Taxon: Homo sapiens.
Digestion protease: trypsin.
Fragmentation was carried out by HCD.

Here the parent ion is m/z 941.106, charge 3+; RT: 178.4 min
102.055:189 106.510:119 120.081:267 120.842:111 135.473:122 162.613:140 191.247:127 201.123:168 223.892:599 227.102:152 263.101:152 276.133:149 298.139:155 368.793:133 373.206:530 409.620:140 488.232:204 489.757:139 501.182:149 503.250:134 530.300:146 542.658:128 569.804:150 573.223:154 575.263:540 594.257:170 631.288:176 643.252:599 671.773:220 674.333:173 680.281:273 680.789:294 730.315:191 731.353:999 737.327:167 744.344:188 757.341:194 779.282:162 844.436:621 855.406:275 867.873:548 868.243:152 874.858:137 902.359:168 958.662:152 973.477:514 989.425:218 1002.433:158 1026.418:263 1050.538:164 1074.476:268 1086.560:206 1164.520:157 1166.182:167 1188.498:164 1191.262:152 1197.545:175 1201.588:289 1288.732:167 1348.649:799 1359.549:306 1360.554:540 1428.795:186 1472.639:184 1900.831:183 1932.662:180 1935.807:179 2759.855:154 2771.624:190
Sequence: SREEIEEEANGDIFDIEIGVSDPEK at M+1 (90%)
Formula: C119H186N30O49
Theoretical neutral mass: 2819.2985 Da
Cleavages seen: 14 of 24
Neutral mass: 2820.296 Da (M+1 peak)
Order not shown by the fragments: S1-E6, A9-N10, G11-D12, P23-K25
Ion assignments:
731.353: y7
1348.649: y12
844.436: y8
867.873: b15 2+
575.263: y5
1360.554: b12 M+1
373.206: y3
973.477: y9
1359.549: b12
680.789: b12 2+ M+1
1201.588: y11
680.281: b12 2+
120.081: imm(F)
671.773: b12-NH3 2+
1086.560: y10
488.232: y4
102.055: imm(E)
744.344: b6
1472.639: b13
674.333: y6
594.257: b10 2+
1002.433: b8
263.101: int(FD)
227.102: int(PE)